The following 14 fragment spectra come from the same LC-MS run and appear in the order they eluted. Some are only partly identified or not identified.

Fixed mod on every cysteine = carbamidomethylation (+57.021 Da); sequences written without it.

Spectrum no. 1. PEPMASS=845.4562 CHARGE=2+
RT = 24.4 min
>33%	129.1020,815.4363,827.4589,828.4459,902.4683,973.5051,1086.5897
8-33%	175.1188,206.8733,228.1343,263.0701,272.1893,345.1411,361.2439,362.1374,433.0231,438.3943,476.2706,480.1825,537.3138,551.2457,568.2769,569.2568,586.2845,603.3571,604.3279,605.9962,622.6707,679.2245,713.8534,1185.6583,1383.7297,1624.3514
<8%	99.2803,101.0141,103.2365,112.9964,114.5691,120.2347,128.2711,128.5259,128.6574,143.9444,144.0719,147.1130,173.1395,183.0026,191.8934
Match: LKDM(+15.99)VIASPDVGGSKR as its M+1 isotope
Conf.: probable
Lower-ranked matches: n/a
Theoretical neutral mass: 1687.8927 Da; Matched intensity: 38%; Measured neutral mass: 1688.898 Da (M+1 peak); Order not shown by the fragments: L1-M4, P9-D10, V11-K15
Marked peaks: {"175.1188": "y_1", "603.3571": "y_6", "815.4363": "y_8", "902.4683": "y_9", "973.5051": "y_10", "1086.5897": "y_11", "1185.6583": "y_12", "1383.7297": "y_14-64", "586.2845": "b_5-17", "362.1374": "int(DM(+15.99)V)"}

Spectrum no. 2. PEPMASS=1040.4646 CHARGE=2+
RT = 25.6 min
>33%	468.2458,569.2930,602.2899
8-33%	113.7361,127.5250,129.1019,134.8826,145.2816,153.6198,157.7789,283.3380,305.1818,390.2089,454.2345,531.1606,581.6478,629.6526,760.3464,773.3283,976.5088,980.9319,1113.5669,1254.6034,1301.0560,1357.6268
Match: TM(+15.99)TDEKDENGNLLPDSQR as its M+1 isotope
Conf.: possible
Lower-ranked matches: n/a
Measured neutral mass: 2078.915 Da (M+1 peak)
Marked peaks: {"390.2089": "y_3", "602.2899": "y_5", "1113.5669": "y_10", "1357.6268": "y_12", "980.9319": "y_17-17^2+", "773.3283": "b_7-64"}

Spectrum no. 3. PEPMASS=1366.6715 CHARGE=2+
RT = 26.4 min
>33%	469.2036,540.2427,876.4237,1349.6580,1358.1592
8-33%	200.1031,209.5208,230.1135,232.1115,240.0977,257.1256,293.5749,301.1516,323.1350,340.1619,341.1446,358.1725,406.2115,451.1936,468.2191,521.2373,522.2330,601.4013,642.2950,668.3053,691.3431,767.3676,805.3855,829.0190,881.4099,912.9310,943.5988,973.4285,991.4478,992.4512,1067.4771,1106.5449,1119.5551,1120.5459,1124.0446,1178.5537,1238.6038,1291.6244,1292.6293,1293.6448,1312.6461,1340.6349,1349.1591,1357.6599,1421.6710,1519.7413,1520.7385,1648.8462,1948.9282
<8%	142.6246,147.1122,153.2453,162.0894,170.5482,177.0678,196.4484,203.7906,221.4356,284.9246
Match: QQTQAQVDN(+0.98)AKVETAKDANGLDCVK
Conf.: probable
Lower-ranked matches: n/a
Theoretical neutral mass: 2731.3083 Da; Matched intensity: 67%; Measured neutral mass: 2731.328 Da; Order not shown by the fragments: A5-V7, D8-K11, T14-A15, G20-L21, C23-V24
Marked peaks: {"147.1122": "y_1", "406.2115": "y_3", "521.2373": "y_4", "691.3431": "y_6", "805.3855": "y_7", "876.4237": "y_8", "991.4478": "y_9", "1119.5551": "y_10", "1291.6244": "y_12", "1519.7413": "y_14", "1948.9282": "y_18", "1124.0446": "y_21^2+", "1238.6038": "y_23^2+", "257.1256": "b_2", "358.1725": "b_3", "1312.6461": "b_12", "1106.5449": "b_21^2+", "240.0977": "b_2-17", "340.1619": "b_3-18", "341.1446": "b_3-17", "468.2191": "b_4-18", "469.2036": "b_4-17", "540.2427": "b_5-17", "668.3053": "b_6-17", "767.3676": "b_7-17", "881.4099": "b_8-18", "1067.4771": "b_10-18", "1357.6599": "prec-18^2+", "1358.1592": "prec-17^2+", "200.1031": "int(QA)", "230.1135": "int(QT)", "301.1516": "int(TQA)", "992.4512": "y_9 isotope", "1292.6293": "y_12 isotope", "1520.7385": "y_14 isotope"}

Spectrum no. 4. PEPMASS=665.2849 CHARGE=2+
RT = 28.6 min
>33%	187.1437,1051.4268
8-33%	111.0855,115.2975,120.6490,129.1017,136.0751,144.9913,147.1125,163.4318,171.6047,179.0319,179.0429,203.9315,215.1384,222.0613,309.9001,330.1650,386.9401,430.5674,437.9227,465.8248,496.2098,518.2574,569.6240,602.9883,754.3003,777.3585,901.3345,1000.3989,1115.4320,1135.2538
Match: TIDVM(+15.99)N(+0.98)GDEYR
Conf.: likely
Lower-ranked matches: n/a
Measured neutral mass: 1328.555 Da
Marked peaks: {"754.3003": "y_6", "901.3345": "y_7", "1000.3989": "y_8", "1115.4320": "y_9", "215.1384": "b_2", "330.1650": "b_3", "1051.4268": "y_9-64", "187.1437": "a_2", "136.0751": "immonium Y"}

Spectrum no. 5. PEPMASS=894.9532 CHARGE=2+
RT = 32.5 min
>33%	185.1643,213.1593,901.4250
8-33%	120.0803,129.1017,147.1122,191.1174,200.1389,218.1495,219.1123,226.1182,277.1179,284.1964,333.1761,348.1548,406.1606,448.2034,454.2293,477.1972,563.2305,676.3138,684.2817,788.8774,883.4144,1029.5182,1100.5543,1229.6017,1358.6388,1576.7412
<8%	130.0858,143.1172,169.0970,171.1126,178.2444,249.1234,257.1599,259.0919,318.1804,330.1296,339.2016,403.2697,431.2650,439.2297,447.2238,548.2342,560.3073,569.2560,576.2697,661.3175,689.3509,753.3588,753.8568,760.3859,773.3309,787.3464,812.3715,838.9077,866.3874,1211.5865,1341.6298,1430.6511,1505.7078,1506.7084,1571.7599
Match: unknown
Measured neutral mass: 1787.892 Da

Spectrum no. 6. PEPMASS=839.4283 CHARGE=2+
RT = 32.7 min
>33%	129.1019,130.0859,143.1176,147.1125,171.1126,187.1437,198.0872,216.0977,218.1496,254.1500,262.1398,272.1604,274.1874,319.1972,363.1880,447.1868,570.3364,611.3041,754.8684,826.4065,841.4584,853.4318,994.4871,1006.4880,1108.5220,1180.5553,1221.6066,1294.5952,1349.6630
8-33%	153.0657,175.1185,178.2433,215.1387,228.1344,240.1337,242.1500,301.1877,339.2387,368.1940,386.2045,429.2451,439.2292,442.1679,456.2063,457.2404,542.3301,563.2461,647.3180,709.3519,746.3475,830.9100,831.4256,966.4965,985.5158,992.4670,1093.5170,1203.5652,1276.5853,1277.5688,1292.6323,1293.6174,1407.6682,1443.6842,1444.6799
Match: GSALGALNGVEKW(+31.99)TDK
Conf.: probable
Lower-ranked matches: n/a
Theoretical neutral mass: 1676.8370 Da; Matched intensity: 46%; Protein match: Elongation factor Tu (tuf, A0A2A6EK37); Protein's organism: Prevotella intermedia; Measured neutral mass: 1676.842 Da; Order not shown by the fragments: G1-A3, G9-E11, K12-W13
Marked peaks: {"147.1125": "y_1", "262.1398": "y_2", "363.1880": "y_3", "709.3519": "y_5", "994.4871": "y_8", "1108.5220": "y_9", "1221.6066": "y_10", "611.3041": "y_10^2+", "1292.6323": "y_11", "1349.6630": "y_12", "216.0977": "b_3", "386.2045": "b_5", "457.2404": "b_6", "129.1019": "y_1-18", "130.0859": "y_1-17", "563.2461": "y_4-18", "198.0872": "b_3-18", "368.1940": "b_5-18", "439.2292": "b_6-18", "429.2451": "a_6", "830.9100": "prec-17^2+", "242.1500": "int(ALG)", "254.1500": "int(SAL-18)", "272.1604": "int(SAL)"}

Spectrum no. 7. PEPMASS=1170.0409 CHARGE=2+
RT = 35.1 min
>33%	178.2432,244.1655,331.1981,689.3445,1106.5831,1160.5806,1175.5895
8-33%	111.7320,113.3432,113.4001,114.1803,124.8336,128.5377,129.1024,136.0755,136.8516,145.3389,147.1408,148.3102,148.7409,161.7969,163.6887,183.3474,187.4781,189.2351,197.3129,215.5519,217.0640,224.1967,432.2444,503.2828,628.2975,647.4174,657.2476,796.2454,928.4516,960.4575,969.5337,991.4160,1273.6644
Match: LSTMNEN(+0.98)SCILLDQSEATSPK
Conf.: unlikely
Lower-ranked matches: LSTMN(+0.98)ENSCILLDQSEATSPK, unlikely
Measured neutral mass: 2338.067 Da
Marked peaks (first sequence): {"244.1655": "y_2", "331.1981": "y_3", "432.2444": "y_4", "503.2828": "y_5", "129.1024": "y_1-18"}

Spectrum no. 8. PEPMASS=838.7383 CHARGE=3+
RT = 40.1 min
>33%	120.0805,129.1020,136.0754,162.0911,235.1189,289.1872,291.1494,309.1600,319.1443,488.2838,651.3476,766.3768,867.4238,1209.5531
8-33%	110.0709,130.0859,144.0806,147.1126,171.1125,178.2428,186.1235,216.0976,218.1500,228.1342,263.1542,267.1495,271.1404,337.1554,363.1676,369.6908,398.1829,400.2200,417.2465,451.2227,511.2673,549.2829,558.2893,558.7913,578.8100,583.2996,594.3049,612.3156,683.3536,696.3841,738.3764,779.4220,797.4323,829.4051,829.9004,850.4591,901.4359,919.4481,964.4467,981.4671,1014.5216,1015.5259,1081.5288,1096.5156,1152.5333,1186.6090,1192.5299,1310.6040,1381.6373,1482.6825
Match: (+42.01)-FFGKPHYLTATGGNNTDYAQAAK
Conf.: likely
Lower-ranked matches: n/a
Measured neutral mass: 2513.193 Da
Marked peaks: {"147.1126": "y_1", "218.1500": "y_2", "289.1872": "y_3", "417.2465": "y_4", "488.2838": "y_5", "651.3476": "y_6", "766.3768": "y_7", "867.4238": "y_8", "981.4671": "y_9", "1152.5333": "y_11", "1209.5531": "y_12", "1310.6040": "y_13", "1381.6373": "y_14", "1482.6825": "y_15", "337.1554": "b_2", "919.4481": "b_7", "129.1020": "y_1-18", "130.0859": "y_1-17", "400.2200": "y_4-17", "964.4467": "y_9-17", "1192.5299": "y_12-17", "319.1443": "b_2-18", "738.3764": "b_6-18", "369.6908": "b_6-18^2+", "901.4359": "b_7-18", "451.2227": "b_7-18^2+", "1014.5216": "b_8-18", "558.2893": "b_9-18^2+", "1186.6090": "b_10-18", "594.3049": "b_10-17^2+", "162.0911": "a_1", "309.1600": "a_2", "186.1235": "int(GK)", "216.0976": "int(NT)", "235.1189": "int(PH)", "271.1404": "int(AQA)", "363.1676": "int(YAQ)", "398.1829": "int(PHY)", "511.2673": "int(PHYL)", "612.3156": "int(PHYLT)", "683.3536": "int(PHYLTA)", "110.0709": "immonium H", "120.0805": "immonium F", "136.0754": "immonium Y", "558.7913": "b_9-18^2+ isotope", "1015.5259": "b_8-18 isotope"}

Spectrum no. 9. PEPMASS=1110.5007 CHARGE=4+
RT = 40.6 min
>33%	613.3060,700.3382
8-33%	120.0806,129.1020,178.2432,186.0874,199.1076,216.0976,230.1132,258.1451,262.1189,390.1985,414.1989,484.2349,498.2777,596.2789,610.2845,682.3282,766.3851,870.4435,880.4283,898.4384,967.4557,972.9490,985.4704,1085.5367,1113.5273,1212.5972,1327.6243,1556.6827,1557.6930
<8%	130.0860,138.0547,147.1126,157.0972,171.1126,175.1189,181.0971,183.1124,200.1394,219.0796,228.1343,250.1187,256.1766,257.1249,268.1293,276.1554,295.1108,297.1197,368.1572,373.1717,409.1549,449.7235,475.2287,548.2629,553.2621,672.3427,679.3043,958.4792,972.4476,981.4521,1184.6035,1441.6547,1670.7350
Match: RVGANDSPTSQVDNDNKYWIAQGQAMFNLSN(+0.98)MLCGYNEK as its M+2 isotope
Conf.: unlikely
Lower-ranked matches: RVGANDSPTSQVDNDNKYWIAQGQAMFN(+0.98)LSNMLCGYNEK as its M+2 isotope, unlikely; RVGANDSPTSQVDNDNKYWIAQ(+0.98)GQAMFNLSNMLCGYNEK as its M+2 isotope, unlikely; RVGANDSPTSQVDNDNKYWIAQGQ(+0.98)AMFNLSNMLCGYNEK as its M+2 isotope, unlikely
Measured neutral mass: 4437.974 Da (M+2 peak)
Marked peaks (first sequence): {"147.1126": "y_1", "276.1554": "y_2", "390.1985": "y_3", "553.2621": "y_4", "610.2845": "y_5", "256.1766": "b_2", "498.2777": "b_5", "613.3060": "b_6", "700.3382": "b_7", "898.4384": "b_9", "449.7235": "b_9^2+", "985.4704": "b_10", "1113.5273": "b_11", "1212.5972": "b_12", "1327.6243": "b_13", "1441.6547": "b_14", "1556.6827": "b_15", "1670.7350": "b_16", "981.4521": "b_18^2+", "129.1020": "y_1-18", "130.0860": "y_1-17", "258.1451": "y_2-18", "373.1717": "y_3-17", "268.1293": "y_4-18^2+", "120.0806": "b_2-17^2+", "596.2789": "b_6-17", "682.3282": "b_7-18", "880.4283": "b_9-18", "967.4557": "b_10-18", "484.2349": "b_10-18^2+", "548.2629": "b_11-18^2+", "972.4476": "b_18-18^2+", "672.3427": "a_7", "870.4435": "a_9", "1085.5367": "a_11", "1184.6035": "a_12", "157.0972": "int(VG)", "171.1126": "int(PT-28)", "181.0971": "int(PT-18)", "186.0874": "int(AN)", "199.1076": "int(PT)", "200.1394": "int(QV-28)", "216.0976": "int(SQ)", "228.1343": "int(QV)", "257.1249": "int(AQG)", "262.1189": "int(FN)", "414.1989": "int(PTSQ)", "972.9490": "b_18-18^2+ isotope", "1557.6930": "b_15 isotope"}

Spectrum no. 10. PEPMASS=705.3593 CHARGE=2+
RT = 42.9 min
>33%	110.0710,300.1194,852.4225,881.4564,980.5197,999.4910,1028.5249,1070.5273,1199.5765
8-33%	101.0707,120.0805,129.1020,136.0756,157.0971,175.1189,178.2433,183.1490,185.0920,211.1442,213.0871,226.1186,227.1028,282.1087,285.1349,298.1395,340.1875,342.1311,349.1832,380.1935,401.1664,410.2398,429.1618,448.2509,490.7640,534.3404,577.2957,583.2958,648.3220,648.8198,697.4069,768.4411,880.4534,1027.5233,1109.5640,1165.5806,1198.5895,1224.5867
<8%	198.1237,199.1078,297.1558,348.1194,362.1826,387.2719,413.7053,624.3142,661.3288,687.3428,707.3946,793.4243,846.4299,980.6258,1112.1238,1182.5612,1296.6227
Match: LPQ(+0.98)AFFQEVSSR
Conf.: probable
Lower-ranked matches: LPQAFFQEVSSR as its M+1 isotope, unlikely
The extra dalton could be deamidation or an isotope peak.
Theoretical neutral mass: 1408.6987 Da; Matched intensity: 29%; Protein match: Protein translocase subunit SecY (secY, A0A0H5B617); Protein's organism: Prevotella intermedia; Measured neutral mass: 1408.704 Da; Order not shown by the fragments: F6-Q7
Marked peaks (first sequence): {"175.1189": "y_1", "349.1832": "y_3", "448.2509": "y_4", "577.2957": "y_5", "852.4225": "y_7", "999.4910": "y_8", "1070.5273": "y_9", "1199.5765": "y_10", "1296.6227": "y_11", "648.8198": "y_11^2+", "211.1442": "b_2", "340.1875": "b_3", "183.1490": "a_2", "298.1395": "int(PQ(+0.98)A)", "101.0707": "immonium Q", "120.0805": "immonium F"}

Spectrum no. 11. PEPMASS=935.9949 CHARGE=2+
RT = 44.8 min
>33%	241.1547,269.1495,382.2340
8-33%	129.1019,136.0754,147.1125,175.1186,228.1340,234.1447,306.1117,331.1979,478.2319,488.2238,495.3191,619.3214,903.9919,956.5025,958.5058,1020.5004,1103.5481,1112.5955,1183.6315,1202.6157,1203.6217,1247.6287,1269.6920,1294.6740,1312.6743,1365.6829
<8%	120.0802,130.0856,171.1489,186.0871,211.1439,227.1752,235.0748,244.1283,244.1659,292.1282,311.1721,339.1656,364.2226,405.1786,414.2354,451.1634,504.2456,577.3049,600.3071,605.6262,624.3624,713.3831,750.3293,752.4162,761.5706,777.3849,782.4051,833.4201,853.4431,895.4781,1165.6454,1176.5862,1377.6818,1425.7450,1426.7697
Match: (+26.02)-ELLLEAGVDKAEVM(+15.99)PSK
Conf.: probable
Lower-ranked matches: n/a
Theoretical neutral mass: 1869.9758 Da; Matched intensity: 64%; Measured neutral mass: 1869.975 Da; Order not shown by the fragments: E1-L2, D9-K10
Marked peaks: {"147.1125": "y_1", "234.1447": "y_2", "331.1979": "y_3", "478.2319": "y_4", "577.3049": "y_5", "777.3849": "y_7", "1020.5004": "y_9", "1176.5862": "y_11", "1247.6287": "y_12", "269.1495": "b_2", "382.2340": "b_3", "495.3191": "b_4", "624.3624": "b_5", "752.4162": "b_7", "1165.6454": "b_11", "1294.6740": "b_12", "129.1019": "y_1-18", "130.0856": "y_1-17", "414.2354": "y_4-64", "713.3831": "y_7-64", "956.5025": "y_9-64", "1112.5955": "y_11-64", "1183.6315": "y_12-64", "1312.6743": "y_13-64", "364.2226": "b_3-18", "241.1547": "a_2", "903.9919": "prec-64^2+", "227.1752": "int(LL)", "228.1340": "int(AGV)", "244.1283": "int(DK)"}

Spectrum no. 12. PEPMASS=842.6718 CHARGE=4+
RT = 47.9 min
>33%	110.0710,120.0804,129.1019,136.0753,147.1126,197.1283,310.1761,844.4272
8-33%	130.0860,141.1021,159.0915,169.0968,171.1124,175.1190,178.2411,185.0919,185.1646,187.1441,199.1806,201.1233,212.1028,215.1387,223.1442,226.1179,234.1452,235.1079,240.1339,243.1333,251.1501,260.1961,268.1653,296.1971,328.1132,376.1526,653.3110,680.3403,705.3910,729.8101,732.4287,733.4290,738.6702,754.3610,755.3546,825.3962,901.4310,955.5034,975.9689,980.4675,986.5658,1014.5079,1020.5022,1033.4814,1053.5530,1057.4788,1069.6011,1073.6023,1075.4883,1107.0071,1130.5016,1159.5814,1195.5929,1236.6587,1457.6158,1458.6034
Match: GRPAVTTTVEM(+15.99)FKPDKWGSTFLFTDIDYK as its M+1 isotope
Conf.: likely
Lower-ranked matches: n/a
Measured neutral mass: 3366.658 Da (M+1 peak)
Marked peaks: {"147.1126": "y_1", "310.1761": "y_2", "653.3110": "y_5", "754.3610": "y_6", "901.4310": "y_7", "1014.5079": "y_8", "1159.5814": "b_11", "129.1019": "y_1-18", "130.0860": "y_1-17", "268.1653": "int(PAV)", "376.1526": "int(VEM(+15.99))", "120.0804": "immonium F", "136.0753": "immonium Y", "159.0915": "immonium W"}

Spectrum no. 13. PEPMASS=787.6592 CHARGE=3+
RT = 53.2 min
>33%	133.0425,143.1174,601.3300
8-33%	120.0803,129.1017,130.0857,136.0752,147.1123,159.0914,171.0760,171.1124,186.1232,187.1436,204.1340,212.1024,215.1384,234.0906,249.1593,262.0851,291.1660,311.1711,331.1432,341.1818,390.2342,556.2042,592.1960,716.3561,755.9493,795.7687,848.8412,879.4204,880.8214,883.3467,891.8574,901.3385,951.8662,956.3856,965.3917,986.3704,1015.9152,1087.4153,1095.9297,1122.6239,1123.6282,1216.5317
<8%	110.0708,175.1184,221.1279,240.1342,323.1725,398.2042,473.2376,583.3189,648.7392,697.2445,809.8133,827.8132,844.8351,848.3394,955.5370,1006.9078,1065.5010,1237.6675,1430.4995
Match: GLCTFSGFCDLWYDPNVSGK, carrying a calcium ion in place of two protons (+37.947 Da) at an undetermined site
Conf.: probable
Lower-ranked matches: n/a
Measured neutral mass: 2359.956 Da
Marked peaks: {"147.1123": "y_1", "204.1340": "y_2", "291.1660": "y_3", "390.2342": "y_4", "601.3300": "y_6", "716.3561": "y_7", "879.4204": "y_8", "1065.5010": "y_9", "848.3394": "y_14^2+", "891.8574": "y_15^2+", "965.3917": "y_16^2+", "1015.9152": "y_17^2+", "1095.9297": "y_18^2+", "171.1124": "b_2", "331.1432": "b_3", "129.1017": "y_1-18", "130.0857": "y_1-17", "186.1232": "y_2-18", "583.3189": "y_6-18", "883.3467": "y_15-17^2+", "956.3856": "y_16-18^2+", "1006.9078": "y_17-18^2+", "1087.4153": "y_18-17^2+", "143.1174": "a_2", "212.1024": "int(PN)", "234.0906": "int(CT-28)", "262.0851": "int(CT)", "311.1711": "int(PNV)", "398.2042": "int(PNVS)", "120.0803": "immonium F", "133.0425": "immonium C(cam)", "136.0752": "immonium Y", "159.0914": "immonium W", "848.8412": "y_14^2+ isotope"}

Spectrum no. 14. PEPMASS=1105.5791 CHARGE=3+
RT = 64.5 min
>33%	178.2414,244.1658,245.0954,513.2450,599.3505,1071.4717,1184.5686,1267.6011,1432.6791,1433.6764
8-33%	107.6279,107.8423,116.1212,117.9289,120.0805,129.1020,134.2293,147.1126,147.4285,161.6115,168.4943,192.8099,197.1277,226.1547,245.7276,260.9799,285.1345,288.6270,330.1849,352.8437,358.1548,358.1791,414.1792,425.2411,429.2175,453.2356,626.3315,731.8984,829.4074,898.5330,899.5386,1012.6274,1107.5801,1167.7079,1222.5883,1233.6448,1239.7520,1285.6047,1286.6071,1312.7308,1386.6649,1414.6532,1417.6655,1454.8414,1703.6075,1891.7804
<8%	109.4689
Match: HFEVISGDDALTFPM(+15.99)IASGAAGVISVIGNALPK as its M+1 isotope
Conf.: probable
Lower-ranked matches: HFEVISGDDALTFP(+15.99)MIASGAAGVISVIGNALPK as its M+1 isotope, unlikely
Localization is not certain.
Theoretical neutral mass: 3312.7064 Da; Matched intensity: 51%; Protein match: 4-hydroxy-tetrahydrodipicolinate synthase (dapA, A0A2M8M7C7); Protein's organism: Prevotella intermedia; Measured neutral mass: 3313.715 Da (M+1 peak); Order not shown by the fragments: H1-F2, S6-A10, P14-A21, G22-I24, S25-I27, G28-L31
Marked peaks (first sequence): {"147.1126": "y_1", "244.1658": "y_2", "599.3505": "y_6", "898.5330": "y_9", "1167.7079": "y_12", "285.1345": "b_2", "414.1792": "b_3", "513.2450": "b_4", "626.3315": "b_5", "1071.4717": "b_10", "1184.5686": "b_11", "1285.6047": "b_12", "1432.6791": "b_13", "129.1020": "y_1-18", "226.1547": "y_2-18", "1267.6011": "b_12-18", "1414.6532": "b_13-18", "358.1791": "int(PM(+15.99)I)", "429.2175": "int(PM(+15.99)IA)", "120.0805": "immonium F", "899.5386": "y_9 isotope", "1286.6071": "b_12 isotope", "1433.6764": "b_13 isotope"}

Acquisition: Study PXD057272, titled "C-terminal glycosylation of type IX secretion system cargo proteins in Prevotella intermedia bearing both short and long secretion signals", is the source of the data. Organism(s): Prevotella intermedia ATCC 25611 = DSM 20706. The study characterises C-terminal glycosylation and signal cleavage of type IX secretion system cargo proteins in Prevotella intermedia, which carry short or long C-terminal signal domains. Membrane and outer membrane vesicle fractions were partially deglycosylated, separated by SDS-PAGE into gel segments and analysed by LC-MS/MS; culture fluid proteins below 10 kDa were analysed to locate cleavage sites. Recorded for this sample: strain: ATCC 25611; medium: brain-heart infusion and tryptic soy broth with hemin, vitamin K and cysteine; time: 24 h growth. Digestion of the proteins employed trypsin. The mass spectrometer used for acquisition was Orbitrap Fusion Lumos.